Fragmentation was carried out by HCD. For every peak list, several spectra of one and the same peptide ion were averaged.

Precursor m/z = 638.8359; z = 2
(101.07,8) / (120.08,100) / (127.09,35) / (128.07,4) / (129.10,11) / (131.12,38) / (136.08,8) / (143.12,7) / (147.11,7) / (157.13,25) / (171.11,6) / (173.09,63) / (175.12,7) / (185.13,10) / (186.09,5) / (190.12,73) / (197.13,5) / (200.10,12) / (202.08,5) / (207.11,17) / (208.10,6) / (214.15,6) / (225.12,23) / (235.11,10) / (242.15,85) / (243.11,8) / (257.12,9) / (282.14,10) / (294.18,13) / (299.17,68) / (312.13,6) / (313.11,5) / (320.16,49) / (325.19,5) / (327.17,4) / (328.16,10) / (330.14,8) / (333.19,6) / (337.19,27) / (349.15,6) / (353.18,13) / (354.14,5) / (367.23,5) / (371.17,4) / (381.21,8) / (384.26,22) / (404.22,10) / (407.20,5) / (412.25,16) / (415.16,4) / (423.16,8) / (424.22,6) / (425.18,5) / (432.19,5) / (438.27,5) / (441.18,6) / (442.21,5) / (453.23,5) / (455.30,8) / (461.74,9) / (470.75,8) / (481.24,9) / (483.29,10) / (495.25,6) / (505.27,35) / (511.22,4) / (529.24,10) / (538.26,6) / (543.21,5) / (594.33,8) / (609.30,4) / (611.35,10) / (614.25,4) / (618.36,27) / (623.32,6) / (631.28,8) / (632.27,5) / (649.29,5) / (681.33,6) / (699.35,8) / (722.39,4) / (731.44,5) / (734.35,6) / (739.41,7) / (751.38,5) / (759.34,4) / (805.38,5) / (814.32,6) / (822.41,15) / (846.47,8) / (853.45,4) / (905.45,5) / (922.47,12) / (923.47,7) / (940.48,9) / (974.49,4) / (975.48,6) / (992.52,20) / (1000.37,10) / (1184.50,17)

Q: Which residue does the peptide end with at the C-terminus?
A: It is lysine (K).

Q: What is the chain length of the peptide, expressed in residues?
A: It has 11 residues.

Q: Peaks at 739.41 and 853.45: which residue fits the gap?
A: A gap of 114.04 fits asparagine (N), residue mass 114.04.

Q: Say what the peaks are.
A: {"120.08": "immonium F", "242.15": "b2", "190.12": "y1", "299.17": "b3", "173.09": "y1-NH3", "320.16": "y2-NH3", "337.19": "y2", "157.13": "int. IA-CO", "225.12": "b2-NH3", "384.26": "a4", "207.11": "int. SF-CO", "412.25": "b4", "200.10": "int. AQ", "922.47": "b9-H2O", "611.35": "b6", "483.29": "b5", "282.14": "b3-NH3", "235.11": "int. SF", "328.16": "int. AQQ", "185.13": "int. IA", "940.48": "b9", "481.24": "y8-NH3^2+", "257.12": "int. QQ", "330.14": "int. QNS", "243.11": "int. QN", "455.30": "a5", "594.33": "b6-NH3", "101.07": "immonium Q", "923.47": "b9-NH3", "739.41": "b7", "143.12": "int. GI-CO", "349.15": "int. NSF", "424.22": "y3", "171.11": "int. GI", "312.13": "int. QNS-H2O", "214.15": "a2", "538.26": "y4", "186.09": "int. QG", "649.29": "y5-NH3", "202.08": "int. NS", "407.20": "y3-NH3", "442.21": "int. AQQN", "371.17": "int. QQN", "853.45": "b8", "722.39": "b7-NH3"}

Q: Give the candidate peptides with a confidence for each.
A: LQGIAQQNSFK[Carbamyl]
Assignment confidence: 99%

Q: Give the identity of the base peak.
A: You are looking at immonium F at m/z 120.08, which corresponds to the immonium ion of phenylalanine.

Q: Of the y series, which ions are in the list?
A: y1, y2, y3 and y4.

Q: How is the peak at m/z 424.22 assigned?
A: m/z 424.22 is labelled y3, which refers to the last 3 residues (SFK), charge 1+.

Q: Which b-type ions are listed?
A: b2, b3, b4, b5, b6, b7, b8 and b9.